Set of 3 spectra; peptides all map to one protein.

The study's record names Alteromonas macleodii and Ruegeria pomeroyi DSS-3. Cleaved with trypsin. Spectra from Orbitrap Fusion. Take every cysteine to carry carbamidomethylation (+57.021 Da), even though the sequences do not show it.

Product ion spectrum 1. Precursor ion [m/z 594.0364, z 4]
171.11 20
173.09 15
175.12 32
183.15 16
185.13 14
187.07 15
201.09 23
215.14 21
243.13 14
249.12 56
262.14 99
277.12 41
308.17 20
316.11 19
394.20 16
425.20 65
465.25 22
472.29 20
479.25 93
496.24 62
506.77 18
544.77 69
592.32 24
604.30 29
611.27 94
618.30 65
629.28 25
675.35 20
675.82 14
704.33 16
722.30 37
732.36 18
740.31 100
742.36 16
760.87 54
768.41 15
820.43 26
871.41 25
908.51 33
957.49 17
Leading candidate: IGHGQVIDHMFLDGLEDAYDK, 99%
Annotated peaks:
171.11 20 b2
173.09 15 none
175.12 32 none
183.15 16 none
185.13 14 none
187.07 15 int. DA
201.09 23 none
215.14 21 int. LE-CO
243.13 14 int. LE
249.12 56 none
262.14 99 y2
277.12 41 none
308.17 20 b3
316.11 19 int. EDA
394.20 16 none
425.20 65 y3
465.25 22 none
472.29 20 none
479.25 93 b9++
496.24 62 y4
506.77 18 none
544.77 69 b10++
592.32 24 b6
604.30 29 none
611.27 94 y5
618.30 65 b11++
629.28 25 none
675.35 20 none
675.82 14 none
704.33 16 none
722.30 37 y6-H2O
732.36 18 b13++
740.31 100 y6
742.36 16 none
760.87 54 b14++
768.41 15 none
820.43 26 b8
871.41 25 none
908.51 33 none
957.49 17 b9

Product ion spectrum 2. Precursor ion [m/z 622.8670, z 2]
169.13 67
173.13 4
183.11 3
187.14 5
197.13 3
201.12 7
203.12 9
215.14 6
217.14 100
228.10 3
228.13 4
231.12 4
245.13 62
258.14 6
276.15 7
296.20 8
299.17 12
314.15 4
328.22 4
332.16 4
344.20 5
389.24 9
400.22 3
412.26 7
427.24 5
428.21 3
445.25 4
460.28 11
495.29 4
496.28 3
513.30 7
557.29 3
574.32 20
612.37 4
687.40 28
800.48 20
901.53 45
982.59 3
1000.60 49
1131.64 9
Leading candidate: IMVTLLNALEK, 99%
Annotated peaks:
169.13 67 none
173.13 4 int. VT-CO
183.11 3 int. VT-H2O
187.14 5 int. TL-CO
197.13 3 int. TL-H2O
201.12 7 int. VT
203.12 9 int. MV-CO
215.14 6 int. TL
217.14 100 a2
228.10 3 none
228.13 4 int. LN
231.12 4 int. MV
245.13 62 b2
258.14 6 y2-H2O
276.15 7 y2
296.20 8 none
299.17 12 int. LNA
314.15 4 int. MVT-H2O
328.22 4 int. TLL
332.16 4 int. MVT
344.20 5 b3
389.24 9 y3
400.22 3 none
412.26 7 int. LLNA
427.24 5 b4-H2O
428.21 3 none
445.25 4 b4
460.28 11 y4
495.29 4 none
496.28 3 none
513.30 7 none
557.29 3 y5-NH3
574.32 20 y5
612.37 4 none
687.40 28 y6
800.48 20 y7
901.53 45 y8
982.59 3 y9-H2O
1000.60 49 y9
1131.64 9 y10

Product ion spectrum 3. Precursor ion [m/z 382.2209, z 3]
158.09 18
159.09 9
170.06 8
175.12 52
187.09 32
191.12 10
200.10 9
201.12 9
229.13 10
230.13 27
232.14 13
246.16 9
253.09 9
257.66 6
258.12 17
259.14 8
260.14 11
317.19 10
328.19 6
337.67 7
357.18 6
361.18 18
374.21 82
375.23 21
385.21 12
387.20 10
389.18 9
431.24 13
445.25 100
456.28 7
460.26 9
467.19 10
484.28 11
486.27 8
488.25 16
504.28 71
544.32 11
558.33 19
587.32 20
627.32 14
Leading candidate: MKEVVIAGAAR, 99%
Annotated peaks:
158.09 18 y1-NH3
159.09 9 none
170.06 8 none
175.12 52 y1
187.09 32 none
191.12 10 none
200.10 9 int. AGA
201.12 9 none
229.13 10 y2-NH3
230.13 27 none
232.14 13 none
246.16 9 y2
253.09 9 none
257.66 6 none
258.12 17 none
259.14 8 none
260.14 11 b2
317.19 10 y3
328.19 6 int. EVV
337.67 7 none
357.18 6 none
361.18 18 none
374.21 82 y4
375.23 21 none
385.21 12 none
387.20 10 none
389.18 9 b3
431.24 13 none
445.25 100 y5
456.28 7 int. KEVV
460.26 9 a4
467.19 10 none
484.28 11 none
486.27 8 none
488.25 16 b4
504.28 71 none
544.32 11 none
558.33 19 y6
587.32 20 b5
627.32 14 none

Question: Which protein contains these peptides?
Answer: Acetyl-CoA C-acetyltransferase (SPO3408, Q5LN04, Ruegeria pomeroyi).

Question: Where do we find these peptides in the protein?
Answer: MKEVVIAGAAR (1-11), IGHGQVIDHMFLDGLEDAYDK (132-152), IMVTLLNALEK (355-365).

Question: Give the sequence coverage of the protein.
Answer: Covered residues: 43/390 (11%).